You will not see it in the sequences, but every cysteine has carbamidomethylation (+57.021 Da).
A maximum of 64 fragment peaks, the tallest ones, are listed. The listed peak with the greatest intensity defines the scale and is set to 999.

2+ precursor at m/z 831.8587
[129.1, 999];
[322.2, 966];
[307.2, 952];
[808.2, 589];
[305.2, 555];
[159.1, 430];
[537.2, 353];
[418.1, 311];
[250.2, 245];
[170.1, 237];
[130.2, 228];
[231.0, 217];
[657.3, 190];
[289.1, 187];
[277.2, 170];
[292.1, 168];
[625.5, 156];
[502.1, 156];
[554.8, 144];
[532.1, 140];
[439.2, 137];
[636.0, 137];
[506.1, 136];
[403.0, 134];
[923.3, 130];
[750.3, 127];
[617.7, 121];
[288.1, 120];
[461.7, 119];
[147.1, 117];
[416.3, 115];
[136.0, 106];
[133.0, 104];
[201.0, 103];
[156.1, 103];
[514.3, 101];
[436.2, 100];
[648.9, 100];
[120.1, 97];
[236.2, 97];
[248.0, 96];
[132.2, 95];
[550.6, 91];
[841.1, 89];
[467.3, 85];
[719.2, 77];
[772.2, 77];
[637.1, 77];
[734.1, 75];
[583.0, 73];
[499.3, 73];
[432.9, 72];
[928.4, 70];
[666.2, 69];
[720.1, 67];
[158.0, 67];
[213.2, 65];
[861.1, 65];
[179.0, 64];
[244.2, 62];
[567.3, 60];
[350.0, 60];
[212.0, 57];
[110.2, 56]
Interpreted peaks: 147.1 is y1 +K; 307.2 is y2 +C; 436.2 is y3 +E; 537.2 is y4 +T; 636.0 is y5 +V; 808.2 is y7 +GD; 923.3 is y8 +D; 657.3 is y11^2 +KFD; 350.0 is b2 +WY; 625.5 is b4 +KF; 129.1 is y1-18; 289.1 is y2-18; 418.1 is y3-18; 734.1 is y6-17; 322.2 is a2; 120.1 is immonium F; 136.0 is immonium Y
Candidate: WYKFDDGDVTECK
Probability correct: 99%
Chemical formula: C74H103N17O25S
Monoisotopic mass: 1661.7032 Da
Precursor error: -0.2 ppm
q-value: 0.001

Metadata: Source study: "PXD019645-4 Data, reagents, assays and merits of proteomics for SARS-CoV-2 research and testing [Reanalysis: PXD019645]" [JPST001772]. The sample was digested using trypsin. Instrument of acquisition: Orbitrap Fusion Lumos. The fragment scans are low resolution (about ±0.5 m/z).